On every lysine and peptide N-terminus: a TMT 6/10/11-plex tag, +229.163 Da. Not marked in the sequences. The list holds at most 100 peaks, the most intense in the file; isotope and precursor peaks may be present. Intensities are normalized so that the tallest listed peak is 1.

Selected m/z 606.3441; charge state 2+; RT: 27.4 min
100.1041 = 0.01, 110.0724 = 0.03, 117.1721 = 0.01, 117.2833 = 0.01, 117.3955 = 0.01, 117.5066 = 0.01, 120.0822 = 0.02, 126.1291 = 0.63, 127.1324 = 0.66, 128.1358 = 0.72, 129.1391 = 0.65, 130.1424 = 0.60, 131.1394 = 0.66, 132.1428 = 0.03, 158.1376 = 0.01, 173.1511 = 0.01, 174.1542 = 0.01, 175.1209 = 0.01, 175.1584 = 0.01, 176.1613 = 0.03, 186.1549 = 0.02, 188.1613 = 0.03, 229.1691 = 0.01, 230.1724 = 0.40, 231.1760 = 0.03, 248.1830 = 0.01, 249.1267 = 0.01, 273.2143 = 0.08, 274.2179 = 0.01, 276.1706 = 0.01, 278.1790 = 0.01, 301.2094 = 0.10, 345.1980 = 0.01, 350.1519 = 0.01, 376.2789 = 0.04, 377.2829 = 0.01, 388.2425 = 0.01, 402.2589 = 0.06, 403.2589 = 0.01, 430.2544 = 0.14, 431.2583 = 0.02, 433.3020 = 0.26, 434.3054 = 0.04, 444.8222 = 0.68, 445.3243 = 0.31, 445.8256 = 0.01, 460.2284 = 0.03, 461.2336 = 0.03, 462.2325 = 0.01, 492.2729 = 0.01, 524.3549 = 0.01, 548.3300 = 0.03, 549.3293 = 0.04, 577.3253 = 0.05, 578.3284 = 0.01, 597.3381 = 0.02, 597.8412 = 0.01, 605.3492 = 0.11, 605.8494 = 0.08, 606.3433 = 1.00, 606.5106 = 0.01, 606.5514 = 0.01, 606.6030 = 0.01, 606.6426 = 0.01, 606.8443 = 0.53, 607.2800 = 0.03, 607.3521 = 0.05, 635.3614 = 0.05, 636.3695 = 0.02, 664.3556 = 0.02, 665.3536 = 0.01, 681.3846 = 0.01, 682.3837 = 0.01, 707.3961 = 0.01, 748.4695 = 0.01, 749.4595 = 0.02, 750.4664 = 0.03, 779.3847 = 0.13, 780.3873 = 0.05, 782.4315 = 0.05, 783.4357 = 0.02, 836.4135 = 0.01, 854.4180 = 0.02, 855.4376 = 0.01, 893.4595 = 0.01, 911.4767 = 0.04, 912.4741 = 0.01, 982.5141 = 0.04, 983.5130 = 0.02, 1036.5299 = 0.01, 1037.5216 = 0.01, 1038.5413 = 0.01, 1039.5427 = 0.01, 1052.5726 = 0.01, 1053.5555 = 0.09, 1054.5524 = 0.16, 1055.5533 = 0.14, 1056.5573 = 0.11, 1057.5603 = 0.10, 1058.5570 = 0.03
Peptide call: AEFSDGK
Confidence in the match: confident, 99%
Next best: nothing close
Molecular formula: C48[13C]8H88N10[15N]2O17
Calculated monoisotopic mass: 1210.6599 Da
Mass error: +11.3 ppm
Intensity explained: 69%
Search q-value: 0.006
Neutral mass: 1210.674 Da
Cleavage: one end was not made by the enzyme
Annotated peaks: 606.3433 prec^2, 128.1358 reporter, 131.1394 reporter, 127.1324 reporter, 129.1391 reporter, 126.1291 reporter, 130.1424 reporter, 230.1724 whole tag, 433.3020 y(2), 430.2544 b(2), 779.3847 b(5), 301.2094 b(1), 273.2143 a(1), 402.2589 a(2), 635.3614 y(4), 782.4315 y(5), 780.3873 b(5) 13C, 577.3253 b(3), 911.4767 y(6), 434.3054 y(2) 13C, 376.2789 y(1), 549.3293 a(3), 548.3300 y(3), 231.1760 whole tag 13C, 132.1428 reporter 13C, 597.3381 prec-18^2, 783.4357 y(5) 13C, 431.2583 b(2) 13C, 664.3556 b(4), 636.3695 y(4) 13C, 120.0822 immonium F, 912.4741 y(6) 13C, 597.8412 prec-18^2 13C, 578.3284 b(3) 13C, 836.4135 b(6), 893.4595 y(6)-18, 377.2829 y(1) 13C, 274.2179 a(1) 13C, 403.2589 a(2) 13C, 665.3536 b(4) 13C

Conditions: A single TMT-labelled proteomics run of an Erwinia sample, apparently testing acquisition settings (Top10 HCD, isolation width 2, stepped collision energy 45, 60 min gradient). The proteins were cleaved with trypsin. Peptides were fragmented with HCD.